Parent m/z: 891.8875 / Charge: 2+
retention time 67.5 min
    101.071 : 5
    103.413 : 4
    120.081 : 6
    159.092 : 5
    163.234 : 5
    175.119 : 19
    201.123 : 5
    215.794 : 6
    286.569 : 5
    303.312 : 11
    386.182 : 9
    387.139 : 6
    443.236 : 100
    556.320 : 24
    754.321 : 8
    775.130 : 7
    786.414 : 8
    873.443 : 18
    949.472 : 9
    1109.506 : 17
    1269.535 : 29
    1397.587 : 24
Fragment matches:
mz,ion
175.119,y1 +R
443.236,y5
556.320,y6 +I
786.414,y8 +TE
949.472,y9 +Y
1109.506,y10 +C(cam)
1269.535,y11 +C(cam)
1397.587,y12 +Q
386.182,b3 +WAQ
754.321,y13-H2O^2
101.071,imm(Q)
159.092,imm(W)
Top hit: WAQQC(cam)C(cam)YTEIPGGGR
Chance of being right: 99%
Modified residues: carbamidomethylation on C5 and carbamidomethylation on C6; Elemental formula: C75H111N23O24S2; Calculated mass: 1781.7614 Da; Matched intensity: 78%; Precursor neutral mass: 1781.760 Da

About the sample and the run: Digestion protease: trypsin. For these measurements the instrument was Q Exactive HF.